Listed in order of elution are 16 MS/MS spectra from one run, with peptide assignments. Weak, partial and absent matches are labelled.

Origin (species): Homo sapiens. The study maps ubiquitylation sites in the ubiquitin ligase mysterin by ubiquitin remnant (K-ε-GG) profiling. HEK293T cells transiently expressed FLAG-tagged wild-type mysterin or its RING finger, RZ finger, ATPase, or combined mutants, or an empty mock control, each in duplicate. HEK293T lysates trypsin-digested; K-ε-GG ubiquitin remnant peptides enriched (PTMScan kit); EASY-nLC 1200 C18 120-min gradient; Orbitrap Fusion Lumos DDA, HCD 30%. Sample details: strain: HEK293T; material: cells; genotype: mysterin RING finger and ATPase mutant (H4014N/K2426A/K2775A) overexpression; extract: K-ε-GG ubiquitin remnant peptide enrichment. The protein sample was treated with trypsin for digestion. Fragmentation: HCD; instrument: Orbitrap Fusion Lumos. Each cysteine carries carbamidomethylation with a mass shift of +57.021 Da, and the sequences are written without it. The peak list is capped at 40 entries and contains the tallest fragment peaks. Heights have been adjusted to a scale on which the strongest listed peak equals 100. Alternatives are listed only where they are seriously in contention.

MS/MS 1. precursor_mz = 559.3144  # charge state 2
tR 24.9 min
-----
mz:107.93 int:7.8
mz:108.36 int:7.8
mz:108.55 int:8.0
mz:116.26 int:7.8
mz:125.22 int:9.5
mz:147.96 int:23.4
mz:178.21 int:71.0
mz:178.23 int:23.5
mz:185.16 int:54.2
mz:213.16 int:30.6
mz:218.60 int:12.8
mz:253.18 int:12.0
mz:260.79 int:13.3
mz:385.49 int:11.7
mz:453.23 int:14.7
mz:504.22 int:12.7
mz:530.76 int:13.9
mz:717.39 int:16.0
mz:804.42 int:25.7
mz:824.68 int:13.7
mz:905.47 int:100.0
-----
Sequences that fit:
  VLTSEQK[+114.0429]AK (about even, 55%)
  VLTSEQKAK[+114.0429] (less likely, 35%)
Peak labels for the first candidate: {"905.47": "y7", "185.16": "a2", "213.16": "b2", "804.42": "y6", "717.39": "y5", "453.23": "y7++"}

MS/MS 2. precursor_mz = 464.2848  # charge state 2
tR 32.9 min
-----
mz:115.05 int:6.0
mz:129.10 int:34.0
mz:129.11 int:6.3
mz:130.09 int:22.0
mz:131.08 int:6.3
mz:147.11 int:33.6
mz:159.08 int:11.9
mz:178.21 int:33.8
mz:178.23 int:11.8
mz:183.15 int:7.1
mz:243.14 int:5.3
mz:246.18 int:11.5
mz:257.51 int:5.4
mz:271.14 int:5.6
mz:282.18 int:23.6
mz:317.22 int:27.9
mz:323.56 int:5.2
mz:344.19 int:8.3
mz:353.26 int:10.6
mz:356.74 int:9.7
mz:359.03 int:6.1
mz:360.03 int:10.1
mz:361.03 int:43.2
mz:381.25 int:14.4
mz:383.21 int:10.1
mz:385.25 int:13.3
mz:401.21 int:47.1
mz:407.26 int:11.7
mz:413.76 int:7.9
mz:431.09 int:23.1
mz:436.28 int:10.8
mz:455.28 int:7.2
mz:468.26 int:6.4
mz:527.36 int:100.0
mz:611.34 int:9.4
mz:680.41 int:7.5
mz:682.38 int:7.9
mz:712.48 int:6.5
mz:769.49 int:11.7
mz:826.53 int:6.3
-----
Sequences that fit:
  TGK[+114.0429]PIAVK (almost certain, 99%)
Mods: a diglycine remnant of ubiquitin on K3
Molecular formula: C41H74N12O12
Explained intensity: 63%
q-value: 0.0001
Peak labels: {"527.36": "y5", "401.21": "b3", "129.10": "y1-H2O", "147.11": "y1", "317.22": "y3", "282.18": "internal PIA", "130.09": "y1-NH3", "381.25": "internal PIAV", "385.25": "y6++", "159.08": "b2", "769.49": "y6", "246.18": "y2", "383.21": "b3-H2O", "611.34": "b5", "682.38": "b6", "413.76": "y7++", "455.28": "p-H2O++", "131.08": "a2", "826.53": "y7"}

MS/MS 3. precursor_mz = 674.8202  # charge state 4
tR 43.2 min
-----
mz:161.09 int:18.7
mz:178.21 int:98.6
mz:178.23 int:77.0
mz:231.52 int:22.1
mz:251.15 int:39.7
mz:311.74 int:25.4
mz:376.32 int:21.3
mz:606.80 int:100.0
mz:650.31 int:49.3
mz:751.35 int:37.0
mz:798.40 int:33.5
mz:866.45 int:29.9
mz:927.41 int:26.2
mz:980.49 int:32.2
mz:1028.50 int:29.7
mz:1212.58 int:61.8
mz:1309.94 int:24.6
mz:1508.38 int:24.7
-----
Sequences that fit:
  LHK[+114.0429]MLENTDNSSPSTEHSQGLEK (highly likely, 90%)
Mods: a diglycine remnant of ubiquitin on K3
Molecular formula: C110H178N34O43S
Explained intensity: 46%
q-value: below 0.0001
Peak labels: {"606.80": "y11++", "1212.58": "y11", "650.31": "y12++", "251.15": "b2", "980.49": "b7", "866.45": "b6", "1028.50": "y9"}

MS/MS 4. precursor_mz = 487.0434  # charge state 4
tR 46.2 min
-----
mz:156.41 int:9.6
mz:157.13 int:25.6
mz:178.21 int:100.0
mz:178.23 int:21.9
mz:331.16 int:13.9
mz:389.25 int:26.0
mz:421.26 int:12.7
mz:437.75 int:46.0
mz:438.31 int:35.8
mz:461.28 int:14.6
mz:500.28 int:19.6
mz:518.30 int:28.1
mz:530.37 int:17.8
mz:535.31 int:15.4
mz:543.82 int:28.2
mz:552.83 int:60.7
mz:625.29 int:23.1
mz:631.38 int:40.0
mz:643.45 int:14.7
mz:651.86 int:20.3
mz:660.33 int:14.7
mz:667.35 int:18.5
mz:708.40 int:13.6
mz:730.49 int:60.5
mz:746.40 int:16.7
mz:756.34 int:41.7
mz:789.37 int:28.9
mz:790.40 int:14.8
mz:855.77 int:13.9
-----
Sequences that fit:
  KPIVPQKEPSPLLEK[+114.0429]K (more likely than not, 80%)
  KPIVPQKEPSPLLEKK[+114.0429] (less likely, 10%)
Peak labels for the first candidate: {"552.83": "b10++", "631.38": "y4", "438.31": "b4", "543.82": "b10-H2O++", "518.30": "y3", "389.25": "y2", "500.28": "y3-H2O", "421.26": "y6++"}
Likely interfering peptide: SGVSLAALKK/2 at m/z 487.31, with b4 331.16, y5 530.37, y6 643.45, y7 730.49

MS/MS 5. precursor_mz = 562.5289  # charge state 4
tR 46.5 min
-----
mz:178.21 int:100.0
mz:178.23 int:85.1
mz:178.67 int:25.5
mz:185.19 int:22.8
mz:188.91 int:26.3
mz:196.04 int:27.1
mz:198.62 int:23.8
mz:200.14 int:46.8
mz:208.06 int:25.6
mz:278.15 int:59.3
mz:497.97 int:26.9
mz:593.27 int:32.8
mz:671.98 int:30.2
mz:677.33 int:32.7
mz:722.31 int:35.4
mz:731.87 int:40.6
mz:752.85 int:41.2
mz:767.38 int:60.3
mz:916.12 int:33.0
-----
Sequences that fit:
  AKQEQEAK[+114.0429]QKLEEDAEMK (highly likely, 85%)
Mods: a diglycine remnant of ubiquitin on K8
Molecular formula: C92H155N27O36S
Explained intensity: 31%
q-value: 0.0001
Peak labels: {"767.38": "y12++", "278.15": "y2", "200.14": "b2", "731.87": "y11++", "722.31": "y6"}

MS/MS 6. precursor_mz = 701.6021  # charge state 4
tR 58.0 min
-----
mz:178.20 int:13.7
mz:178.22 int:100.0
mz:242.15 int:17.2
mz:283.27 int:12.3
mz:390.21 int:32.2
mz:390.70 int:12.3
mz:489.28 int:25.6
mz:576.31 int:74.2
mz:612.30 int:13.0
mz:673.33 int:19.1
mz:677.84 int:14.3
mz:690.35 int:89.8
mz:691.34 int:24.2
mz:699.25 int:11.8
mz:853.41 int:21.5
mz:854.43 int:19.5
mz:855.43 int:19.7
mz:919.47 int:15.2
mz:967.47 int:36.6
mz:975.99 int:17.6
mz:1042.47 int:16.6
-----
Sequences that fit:
  LQLK[+114.0429]AIEPQKEEADENYNSVNTR (about even, 60%)
  LQLKAIEPQK[+114.0429]EEADENYNSVNTR (less likely, 30%)
Peak labels for the first candidate: {"690.35": "y6", "576.31": "y5", "967.47": "y8", "390.21": "y3", "489.28": "y4", "853.41": "y7", "854.43": "b14++", "673.33": "y6-NH3", "975.99": "b16++", "242.15": "b2", "612.30": "internal PQKEE"}

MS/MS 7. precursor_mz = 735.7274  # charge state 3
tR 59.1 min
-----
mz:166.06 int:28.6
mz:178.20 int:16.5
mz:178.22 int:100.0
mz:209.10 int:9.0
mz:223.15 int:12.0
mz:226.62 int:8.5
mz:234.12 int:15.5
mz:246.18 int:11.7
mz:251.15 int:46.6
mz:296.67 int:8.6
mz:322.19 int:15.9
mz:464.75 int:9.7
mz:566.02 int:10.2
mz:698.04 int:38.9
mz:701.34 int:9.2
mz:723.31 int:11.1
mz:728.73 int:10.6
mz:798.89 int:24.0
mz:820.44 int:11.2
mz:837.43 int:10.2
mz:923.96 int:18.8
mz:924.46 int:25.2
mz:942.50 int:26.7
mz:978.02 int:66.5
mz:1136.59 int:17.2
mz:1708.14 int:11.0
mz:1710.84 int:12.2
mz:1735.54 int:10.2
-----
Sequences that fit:
  IHAGPITK[+114.0429]HGEIDYEAIVK (highly likely, 90%)
Mods: a diglycine remnant of ubiquitin on K8
Molecular formula: C99H157N27O30
Explained intensity: 49%
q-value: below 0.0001
Peak labels: {"978.02": "y17++", "251.15": "b2", "698.04": "y18+++", "942.50": "y16++", "924.46": "b16++ iso1", "923.96": "b16++", "1136.59": "y10", "322.19": "b3", "223.15": "a2", "246.18": "y2", "837.43": "y7"}

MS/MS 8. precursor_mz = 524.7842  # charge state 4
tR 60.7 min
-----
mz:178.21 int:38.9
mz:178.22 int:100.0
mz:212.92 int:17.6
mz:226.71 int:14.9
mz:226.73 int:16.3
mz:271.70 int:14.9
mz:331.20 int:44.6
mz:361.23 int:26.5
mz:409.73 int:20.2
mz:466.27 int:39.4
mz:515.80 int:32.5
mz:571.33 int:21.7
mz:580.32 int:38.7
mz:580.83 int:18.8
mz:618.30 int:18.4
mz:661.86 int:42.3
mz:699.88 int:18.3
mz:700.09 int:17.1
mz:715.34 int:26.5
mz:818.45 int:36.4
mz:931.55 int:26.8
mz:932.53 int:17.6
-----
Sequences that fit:
  FKQVAEAYEVLSDAKK[+114.0429]R (about even, 45%)
  FKQVAEAYEVLSDAK[+114.0429]KR (about even, 45%)
Peak labels for the first candidate: {"661.86": "y10++", "466.27": "y7++", "580.32": "y9++", "818.45": "y6", "515.80": "y8++", "571.33": "y9-H2O++", "409.73": "y6++"}

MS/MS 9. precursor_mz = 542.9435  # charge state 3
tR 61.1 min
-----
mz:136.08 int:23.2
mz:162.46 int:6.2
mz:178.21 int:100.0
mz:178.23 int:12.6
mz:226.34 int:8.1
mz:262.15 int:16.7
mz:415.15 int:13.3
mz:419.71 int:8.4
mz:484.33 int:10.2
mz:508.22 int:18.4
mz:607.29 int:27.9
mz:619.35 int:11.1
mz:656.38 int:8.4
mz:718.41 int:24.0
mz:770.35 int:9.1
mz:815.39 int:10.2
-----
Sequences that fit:
  K[+114.0429]SAIIETYVMDSR (highly likely, 90%)
Mods: a diglycine remnant of ubiquitin on K1
Molecular formula: C69H115N19O24S
Explained intensity: 31%
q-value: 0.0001
Peak labels: {"607.29": "y5", "136.08": "Y immonium", "508.22": "y4", "262.15": "y2", "770.35": "y6"}

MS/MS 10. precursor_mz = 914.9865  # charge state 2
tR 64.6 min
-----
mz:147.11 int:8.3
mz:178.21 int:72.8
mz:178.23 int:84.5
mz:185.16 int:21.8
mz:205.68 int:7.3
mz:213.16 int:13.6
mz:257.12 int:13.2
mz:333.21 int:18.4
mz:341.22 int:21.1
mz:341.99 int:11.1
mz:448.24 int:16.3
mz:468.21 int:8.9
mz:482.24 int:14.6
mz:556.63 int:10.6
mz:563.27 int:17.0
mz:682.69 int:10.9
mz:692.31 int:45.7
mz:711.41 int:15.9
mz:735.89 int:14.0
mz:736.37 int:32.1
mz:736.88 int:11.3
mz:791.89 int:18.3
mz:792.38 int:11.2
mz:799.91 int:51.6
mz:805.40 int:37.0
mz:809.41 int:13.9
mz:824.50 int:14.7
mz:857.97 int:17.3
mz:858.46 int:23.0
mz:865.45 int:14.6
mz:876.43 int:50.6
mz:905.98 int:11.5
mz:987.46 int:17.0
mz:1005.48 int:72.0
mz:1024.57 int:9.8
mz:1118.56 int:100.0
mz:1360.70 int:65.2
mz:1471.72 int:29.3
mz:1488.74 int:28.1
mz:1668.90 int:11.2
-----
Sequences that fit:
  VLQQK[+114.0429]LEAIEDDSVK (almost certain, 99%)
Mods: a diglycine remnant of ubiquitin on K5
Molecular formula: C78H133N21O29
Explained intensity: 69%
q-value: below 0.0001
Peak labels: {"1118.56": "y10", "1005.48": "y9", "1360.70": "y11", "799.91": "y13-H2O++", "876.43": "y8", "692.31": "y6", "805.40": "y7", "736.37": "y12-NH3++", "1471.72": "y12-NH3", "1488.74": "y12", "185.16": "a2", "341.22": "b3", "333.21": "y3", "563.27": "y5", "987.46": "y9-H2O", "448.24": "y4", "711.41": "b5", "824.50": "b6", "865.45": "y14++", "735.89": "y12-H2O++", "213.16": "b2", "257.12": "internal QQ", "905.98": "p-H2O++", "1024.57": "b8", "147.11": "y1"}

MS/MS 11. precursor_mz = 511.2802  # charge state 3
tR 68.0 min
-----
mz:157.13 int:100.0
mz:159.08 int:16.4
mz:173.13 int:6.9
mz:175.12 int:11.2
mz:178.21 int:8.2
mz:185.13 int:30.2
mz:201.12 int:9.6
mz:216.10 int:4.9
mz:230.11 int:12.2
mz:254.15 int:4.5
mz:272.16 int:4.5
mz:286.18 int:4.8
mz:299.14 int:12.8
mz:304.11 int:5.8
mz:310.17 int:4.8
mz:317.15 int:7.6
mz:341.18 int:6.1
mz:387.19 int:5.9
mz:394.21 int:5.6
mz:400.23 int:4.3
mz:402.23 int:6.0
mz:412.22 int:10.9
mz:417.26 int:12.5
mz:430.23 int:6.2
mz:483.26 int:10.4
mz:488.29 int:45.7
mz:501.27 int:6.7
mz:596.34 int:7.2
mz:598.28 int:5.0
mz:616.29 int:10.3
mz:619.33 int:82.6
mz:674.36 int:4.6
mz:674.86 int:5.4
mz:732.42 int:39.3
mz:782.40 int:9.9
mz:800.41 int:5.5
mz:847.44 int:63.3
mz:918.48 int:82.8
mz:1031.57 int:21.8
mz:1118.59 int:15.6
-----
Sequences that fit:
  AITGASLADIMAK[+114.0429]R (almost certain, 99%)
Mods: a diglycine remnant of ubiquitin on K13
Molecular formula: C64H114N20O21S
Explained intensity: 89%
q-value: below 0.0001
Peak labels: {"157.13": "a2", "918.48": "y7", "619.33": "y4", "847.44": "y6", "488.29": "y3", "732.42": "y5", "185.13": "b2", "1031.57": "y8", "159.08": "internal TG", "1118.59": "y9", "417.26": "y2", "230.11": "internal TGA", "175.12": "y1", "483.26": "b6-H2O", "782.40": "b9-H2O", "201.12": "internal SL", "317.15": "internal TGAS", "596.34": "b7-H2O", "173.13": "internal SL-CO", "501.27": "b6", "387.19": "internal SLAD", "800.41": "b9", "674.86": "y12++ iso1", "216.10": "internal GAS", "286.18": "b3", "310.17": "y4++", "674.36": "y12++", "254.15": "internal ITG-H2O", "272.16": "internal ITG", "400.23": "y2-NH3"}

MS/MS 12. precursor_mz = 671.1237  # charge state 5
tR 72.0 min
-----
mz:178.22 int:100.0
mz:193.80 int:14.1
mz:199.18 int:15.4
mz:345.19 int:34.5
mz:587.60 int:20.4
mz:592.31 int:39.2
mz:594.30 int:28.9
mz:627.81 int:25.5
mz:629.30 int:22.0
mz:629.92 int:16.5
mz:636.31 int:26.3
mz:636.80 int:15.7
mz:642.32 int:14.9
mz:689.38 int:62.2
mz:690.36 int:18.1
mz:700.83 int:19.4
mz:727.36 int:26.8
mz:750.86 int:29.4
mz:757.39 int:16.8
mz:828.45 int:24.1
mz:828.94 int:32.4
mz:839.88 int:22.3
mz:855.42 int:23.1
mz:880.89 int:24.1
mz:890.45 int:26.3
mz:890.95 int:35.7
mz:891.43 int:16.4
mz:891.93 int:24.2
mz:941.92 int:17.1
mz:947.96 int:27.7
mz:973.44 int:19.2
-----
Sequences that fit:
  HVMAK[+114.0429]HSSVYPTQEELEAVQNMVSHTER (highly likely, 90%)
Mods: a diglycine remnant of ubiquitin on K5
Molecular formula: C141H223N43O48S2
Explained intensity: 20%
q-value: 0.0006
Peak labels: {"636.31": "y11++", "627.81": "b10++", "855.42": "b14++", "629.30": "y5", "700.83": "y12++", "973.44": "y8", "941.92": "y16-NH3++", "757.39": "y13++"}

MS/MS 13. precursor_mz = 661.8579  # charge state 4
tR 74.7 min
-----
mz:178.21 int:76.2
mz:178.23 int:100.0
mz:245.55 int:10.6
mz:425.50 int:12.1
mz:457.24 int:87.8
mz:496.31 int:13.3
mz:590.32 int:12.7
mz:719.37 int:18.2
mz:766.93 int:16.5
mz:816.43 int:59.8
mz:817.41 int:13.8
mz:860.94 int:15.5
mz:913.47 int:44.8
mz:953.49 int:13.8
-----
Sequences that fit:
  EAPAGALAAVLK[+114.0429]HSSTLPPESTQVR (about even, 60%)
Peak labels: {"457.24": "y8++", "816.43": "y7", "913.47": "y8", "719.37": "y6", "590.32": "y5"}

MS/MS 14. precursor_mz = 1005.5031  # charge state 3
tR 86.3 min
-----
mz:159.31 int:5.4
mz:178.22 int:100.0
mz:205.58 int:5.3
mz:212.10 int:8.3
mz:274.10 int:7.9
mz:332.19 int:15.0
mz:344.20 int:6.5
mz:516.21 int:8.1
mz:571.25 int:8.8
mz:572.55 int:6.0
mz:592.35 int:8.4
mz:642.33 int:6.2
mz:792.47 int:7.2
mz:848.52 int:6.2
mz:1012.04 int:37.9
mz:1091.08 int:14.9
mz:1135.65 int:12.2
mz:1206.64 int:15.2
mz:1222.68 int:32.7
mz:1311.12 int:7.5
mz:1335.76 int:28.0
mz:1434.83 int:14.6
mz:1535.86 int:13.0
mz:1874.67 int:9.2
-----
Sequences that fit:
  AASADSTTEGTPADGFTVLSTK[+114.0429]SLFLGQK (highly likely, 90%)
Mods: a diglycine remnant of ubiquitin on K22
Molecular formula: C130H208N34O48
Explained intensity: 54%
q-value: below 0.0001
Peak labels: {"1012.04": "y18++", "1222.68": "y10", "1335.76": "y11", "332.19": "y3", "1091.08": "y20++", "1434.83": "y12", "1535.86": "y13", "1135.65": "y9", "592.35": "y5", "212.10": "b3-H2O", "274.10": "internal SAD", "792.47": "y7", "344.20": "internal TK[+114.0429]"}

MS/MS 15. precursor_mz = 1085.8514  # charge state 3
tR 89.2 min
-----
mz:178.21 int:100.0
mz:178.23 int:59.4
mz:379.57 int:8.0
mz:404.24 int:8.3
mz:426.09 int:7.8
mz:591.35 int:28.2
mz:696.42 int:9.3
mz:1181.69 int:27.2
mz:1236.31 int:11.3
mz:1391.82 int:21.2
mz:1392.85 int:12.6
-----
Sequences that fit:
  TMLEDLGM[+15.9949]DDEGDDDPVPLPNVNAAILK[+114.0429]K (less likely, 25%)
  TM[+15.9949]LEDLGMDDEGDDDPVPLPNVNAAILK[+114.0429]K (less likely, 25%)
  TM[+15.9949]LEDLGMDDEGDDDPVPLPNVNAAILKK[+114.0429] (less likely, 5%)
Peak labels for the first candidate: {"591.35": "y10++", "1181.69": "y10", "1391.82": "y12", "696.42": "y12++"}

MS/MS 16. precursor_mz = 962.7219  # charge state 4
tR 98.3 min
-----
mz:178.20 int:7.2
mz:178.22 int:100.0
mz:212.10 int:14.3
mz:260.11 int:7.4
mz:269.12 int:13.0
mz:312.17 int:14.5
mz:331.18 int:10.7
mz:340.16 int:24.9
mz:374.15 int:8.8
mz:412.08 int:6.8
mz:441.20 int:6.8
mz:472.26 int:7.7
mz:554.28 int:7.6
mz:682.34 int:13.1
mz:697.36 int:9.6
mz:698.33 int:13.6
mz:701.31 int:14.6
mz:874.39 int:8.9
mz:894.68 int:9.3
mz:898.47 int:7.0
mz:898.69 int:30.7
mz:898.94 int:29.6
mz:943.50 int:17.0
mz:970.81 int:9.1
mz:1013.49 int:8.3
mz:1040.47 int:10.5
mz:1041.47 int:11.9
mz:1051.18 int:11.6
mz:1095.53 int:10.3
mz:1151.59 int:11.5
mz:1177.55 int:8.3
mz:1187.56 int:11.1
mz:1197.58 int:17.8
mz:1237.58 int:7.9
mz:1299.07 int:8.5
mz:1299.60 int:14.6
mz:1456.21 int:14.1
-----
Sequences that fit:
  SGIPDEVLQSILDQYSNKSESQK[+114.0429]EDPFNIAEPR (less likely, 30%)
  SGIPDEVLQSILDQYSNK[+114.0429]SESQKEDPFNIAEPR (less likely, 30%)
Peak labels for the first candidate: {"1197.58": "y30+++", "943.50": "y8", "698.33": "b7", "682.34": "y6-NH3", "1187.56": "y10", "1095.53": "y18++", "472.26": "y4"}